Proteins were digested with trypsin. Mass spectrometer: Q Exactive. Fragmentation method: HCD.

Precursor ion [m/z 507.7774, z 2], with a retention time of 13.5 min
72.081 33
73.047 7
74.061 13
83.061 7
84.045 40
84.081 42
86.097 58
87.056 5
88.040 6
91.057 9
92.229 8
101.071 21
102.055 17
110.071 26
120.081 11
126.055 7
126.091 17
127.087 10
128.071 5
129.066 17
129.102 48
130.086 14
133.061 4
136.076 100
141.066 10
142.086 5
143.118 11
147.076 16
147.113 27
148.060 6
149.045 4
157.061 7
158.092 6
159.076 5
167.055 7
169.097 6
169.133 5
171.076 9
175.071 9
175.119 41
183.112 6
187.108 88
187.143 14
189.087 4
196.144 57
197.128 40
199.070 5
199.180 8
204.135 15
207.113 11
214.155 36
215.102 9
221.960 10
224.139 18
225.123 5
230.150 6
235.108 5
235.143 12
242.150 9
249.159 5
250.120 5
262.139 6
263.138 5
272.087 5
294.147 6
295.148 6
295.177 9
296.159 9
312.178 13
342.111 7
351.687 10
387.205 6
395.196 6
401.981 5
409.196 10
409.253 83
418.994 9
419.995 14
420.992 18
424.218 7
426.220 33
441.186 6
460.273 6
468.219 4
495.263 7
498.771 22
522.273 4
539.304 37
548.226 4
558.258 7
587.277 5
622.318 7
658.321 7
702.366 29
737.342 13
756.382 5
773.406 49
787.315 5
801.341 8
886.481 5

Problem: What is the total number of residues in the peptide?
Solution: Peptide length = 8 residues.

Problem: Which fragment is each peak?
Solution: 84.045 is imm Q-NH3, 86.097 is imm L/I, 87.056 is imm N, 101.071 is a1+, 110.071 is imm H, 136.076 is imm Y, 158.092 is y1-NH3+, 175.119 is y1+, 214.155 is a2+, 224.139 is b2-H2O+, 225.123 is b2-NH3+, 242.150 is b2+, 295.148 is y2-NH3+, 295.177 is b3-H2O+, 296.159 is b3-NH3+, 312.178 is y2+, 351.687 is y5++, 387.205 is y6++, 409.196 is y3-NH3+, 426.220 is y3+, 498.771 is parent-H2O++, 522.273 is y4-NH3+, 539.304 is y4+, 702.366 is y5+, 756.382 is y6-NH3+, 773.406 is y6+, 886.481 is y7+

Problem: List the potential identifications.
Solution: QLAYINHR
Confidence: near certain
Could also be: none

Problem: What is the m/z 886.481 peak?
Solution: The peak at m/z 886.481 is y7+: the last 7 residues (LAYINHR), charge 1+.

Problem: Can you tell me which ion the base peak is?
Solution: Peak m/z 136.076 -> imm Y: the immonium ion of tyrosine.

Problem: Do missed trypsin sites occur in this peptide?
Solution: No missed sites.